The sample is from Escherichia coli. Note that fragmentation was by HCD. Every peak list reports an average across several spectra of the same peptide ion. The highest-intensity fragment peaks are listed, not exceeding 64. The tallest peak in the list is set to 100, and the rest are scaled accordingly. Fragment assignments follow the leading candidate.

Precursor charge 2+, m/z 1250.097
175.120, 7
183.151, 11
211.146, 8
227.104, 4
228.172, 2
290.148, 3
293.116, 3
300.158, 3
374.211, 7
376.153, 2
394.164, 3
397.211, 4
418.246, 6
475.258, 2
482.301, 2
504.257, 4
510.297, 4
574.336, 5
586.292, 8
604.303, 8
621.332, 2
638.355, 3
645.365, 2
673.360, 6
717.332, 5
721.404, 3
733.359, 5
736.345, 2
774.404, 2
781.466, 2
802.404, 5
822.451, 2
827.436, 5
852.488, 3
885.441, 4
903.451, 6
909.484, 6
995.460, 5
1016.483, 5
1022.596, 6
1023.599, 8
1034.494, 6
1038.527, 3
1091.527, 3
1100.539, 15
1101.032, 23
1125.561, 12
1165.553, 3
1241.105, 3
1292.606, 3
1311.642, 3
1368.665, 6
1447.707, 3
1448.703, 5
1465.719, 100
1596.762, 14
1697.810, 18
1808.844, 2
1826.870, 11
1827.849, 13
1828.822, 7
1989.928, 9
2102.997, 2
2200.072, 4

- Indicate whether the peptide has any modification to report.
  No modification to report.

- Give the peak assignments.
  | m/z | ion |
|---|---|
| 175.120 | y1 |
| 290.148 | y2 |
| 418.246 | y3 |
| 574.336 | y5 |
| 721.404 | y6 |
| 822.451 | y7 |
| 909.484 | y8 |
| 1038.527 | y9 |
| 1125.561 | y10 |
| 1311.642 | y11 |
| 1368.665 | y12 |
| 1465.719 | y13 |
| 733.359 | y13++ |
| 1596.762 | y14 |
| 1697.810 | y15 |
| 1989.928 | y17 |
| 995.460 | y17++ |
| 2102.997 | y18 |
| 2200.072 | y19 |
| 1100.539 | y19++ |
| 300.158 | b3 |
| 397.211 | b4 |
| 510.297 | b5 |
| 673.360 | b6 |
| 802.404 | b7 |
| 903.451 | b8 |
| 1034.494 | b9 |
| 1447.707 | y13-H2O |
| 1448.703 | y13-NH3 |
| 1808.844 | y16-H2O |
| 1091.527 | y19-H2O++ |
| 885.441 | b8-H2O |
| 1016.483 | b9-H2O |
| 482.301 | a5 |
| 645.365 | a6 |
| 774.404 | a7 |
| 1241.105 | prec-H2O++ |
| 183.151 | int. PI-CO |
| 211.146 | int. PI |
| 227.104 | int. EP |
| 228.172 | int. VK |
| 293.116 | int. YE |
| 374.211 | int. PIY |
| 376.153 | int. YET-H2O |
| 394.164 | int. YET |
| 604.303 | int. PIYET |
| 1101.032 | y19++ isotope |

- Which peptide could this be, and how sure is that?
  GLEPIYETMPGWSESTFGVKDR, probability 0.99